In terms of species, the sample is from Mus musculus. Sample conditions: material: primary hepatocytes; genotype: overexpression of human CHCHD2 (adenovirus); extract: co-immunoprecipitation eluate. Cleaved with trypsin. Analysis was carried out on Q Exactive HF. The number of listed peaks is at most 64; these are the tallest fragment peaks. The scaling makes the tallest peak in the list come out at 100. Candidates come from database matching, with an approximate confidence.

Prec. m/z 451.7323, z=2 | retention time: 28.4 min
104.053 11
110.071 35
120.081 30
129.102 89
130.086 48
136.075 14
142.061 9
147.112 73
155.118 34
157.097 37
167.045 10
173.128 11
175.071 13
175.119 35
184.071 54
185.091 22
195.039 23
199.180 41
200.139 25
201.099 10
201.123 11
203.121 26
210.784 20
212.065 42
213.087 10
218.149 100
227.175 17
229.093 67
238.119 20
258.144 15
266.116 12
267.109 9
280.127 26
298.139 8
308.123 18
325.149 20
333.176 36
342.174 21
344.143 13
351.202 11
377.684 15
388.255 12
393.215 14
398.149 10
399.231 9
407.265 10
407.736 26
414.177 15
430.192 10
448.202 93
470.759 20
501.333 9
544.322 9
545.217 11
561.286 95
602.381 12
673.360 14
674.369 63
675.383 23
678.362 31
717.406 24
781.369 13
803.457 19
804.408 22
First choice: NNLIDDAK (very strong)
Mods: none | Molecular formula: C37H63N11O15 | Bonds covered: 6 of 7 | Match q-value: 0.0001 | Protein: Peroxisomal coenzyme A diphosphatase NUDT7 (Nudt7, Q99P30) | Location: 13-20 | Protein's organism: Mus musculus
Explained peaks:
218.149  y(2)
561.286  y(5)
448.202  y(4)
129.102  y(1)-H2O
147.112  y(1)
229.093  b(2)
674.369  y(6)
130.086  y(1)-NH3
212.065  b(2)-NH3
199.180  internal-LI-CO
333.176  y(3)
200.139  y(2)-H2O
342.174  b(3)
325.149  b(3)-NH3
227.175  internal-LI
344.143  internal-IDD
201.123  y(2)-NH3
430.192  y(4)-H2O
201.099  a(2)
Likely co-fragmented peptide: VMEHFIK (2+, m/z 452.24): y(3) 407.265, y(4) 544.322, y(5) 673.360, y(6) 804.408